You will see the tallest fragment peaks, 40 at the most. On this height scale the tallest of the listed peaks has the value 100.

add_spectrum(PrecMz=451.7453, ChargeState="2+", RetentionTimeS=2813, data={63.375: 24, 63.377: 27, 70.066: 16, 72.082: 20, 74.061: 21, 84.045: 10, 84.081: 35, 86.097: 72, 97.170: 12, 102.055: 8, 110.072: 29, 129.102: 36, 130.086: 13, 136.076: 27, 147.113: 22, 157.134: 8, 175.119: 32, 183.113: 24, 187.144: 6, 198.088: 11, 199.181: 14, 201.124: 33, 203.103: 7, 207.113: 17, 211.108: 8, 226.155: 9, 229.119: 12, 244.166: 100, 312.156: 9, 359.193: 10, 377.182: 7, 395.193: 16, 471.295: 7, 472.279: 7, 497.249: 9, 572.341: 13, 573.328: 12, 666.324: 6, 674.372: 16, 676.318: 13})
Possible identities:
  EVTTIDPK	high
Theoretical neutral mass: 901.4757 Da; Intensity explained: 61%; Cleavages seen: 6 of 7; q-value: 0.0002; Organism: Drosophila melanogaster; Measured neutral mass: 901.476 Da; Order not shown by the fragments: E1-V2
Ion assignments: {"70.066": "immonium P", "72.082": "immonium V", "74.061": "immonium T", "84.045": "immonium E-H2O", "84.081": "immonium K-NH3", "86.097": "immonium L/I", "102.055": "a1", "129.102": "y1-H2O", "130.086": "y1-NH3", "147.113": "y1", "201.124": "a2", "203.103": "internal-TT", "211.108": "b2-H2O", "226.155": "y2-H2O", "229.119": "b2", "244.166": "y2", "312.156": "b3-H2O", "359.193": "y3", "472.279": "y4", "573.328": "y5", "674.372": "y6"}

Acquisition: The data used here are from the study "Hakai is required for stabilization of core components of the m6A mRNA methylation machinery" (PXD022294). Sample source (organism): Drosophila melanogaster. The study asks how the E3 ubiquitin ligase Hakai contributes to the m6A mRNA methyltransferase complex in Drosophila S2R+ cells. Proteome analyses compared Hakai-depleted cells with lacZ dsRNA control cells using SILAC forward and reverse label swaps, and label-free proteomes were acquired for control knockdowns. Recorded for this sample: strain: S2R+; material: cells; genotype: control knockdown (lacZ dsRNA). Proteolytic enzyme: trypsin. Instrument used: Q Exactive Plus. Fragmentation used: HCD.